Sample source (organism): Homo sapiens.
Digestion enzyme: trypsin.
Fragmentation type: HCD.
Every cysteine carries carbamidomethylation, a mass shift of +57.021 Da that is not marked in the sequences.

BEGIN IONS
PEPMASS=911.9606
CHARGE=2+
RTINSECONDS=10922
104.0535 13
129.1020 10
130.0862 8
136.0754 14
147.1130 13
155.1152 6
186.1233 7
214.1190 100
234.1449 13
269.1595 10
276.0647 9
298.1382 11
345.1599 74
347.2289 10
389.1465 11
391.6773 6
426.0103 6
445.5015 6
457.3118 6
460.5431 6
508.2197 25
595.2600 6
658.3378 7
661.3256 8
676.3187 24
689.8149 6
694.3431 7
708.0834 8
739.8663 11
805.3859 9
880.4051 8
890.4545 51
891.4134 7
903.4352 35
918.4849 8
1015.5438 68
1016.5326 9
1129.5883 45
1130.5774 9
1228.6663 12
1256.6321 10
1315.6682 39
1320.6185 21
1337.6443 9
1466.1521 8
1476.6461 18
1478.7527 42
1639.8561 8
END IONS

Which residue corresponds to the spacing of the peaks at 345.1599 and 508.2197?
Observed 163.0598, residue mass 163.0633, matched to tyrosine (Y).

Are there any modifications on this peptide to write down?
Yes, specifically carbamylation on the N-terminus.

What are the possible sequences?
(+43.01)-GLMYSVNPNKVDDLSK (near certain, 99%)

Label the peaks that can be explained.
214.1190 (b2+), 345.1599 (b3+), 1015.5438 (y9+), 1129.5883 (y10+), 1478.7527 (y13+), 1315.6682 (y12+), 903.4352 (precursor-NH3++), 508.2197 (b4+), 676.3187 (b6-H2O+), 136.0754 (immonium Y), 147.1130 (y1+), 104.0535 (immonium M), 234.1449 (y2+), 1228.6663 (y11+), 739.8663 (y13++), 129.1020 (y1-H2O+), 347.2289 (y3+), 805.3859 (y14++), 918.4849 (y8+), 130.0862 (y1-NH3+), 658.3378 (y12++), 186.1233 (a2+), 595.2600 (b5+)

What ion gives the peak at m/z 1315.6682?
That's y12+ at m/z 1315.6682, in other words the last 12 residues (SVNPNKVDDLSK), charge 1+.

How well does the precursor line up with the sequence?
Calc. m/z 911.9538, error +7.4 ppm.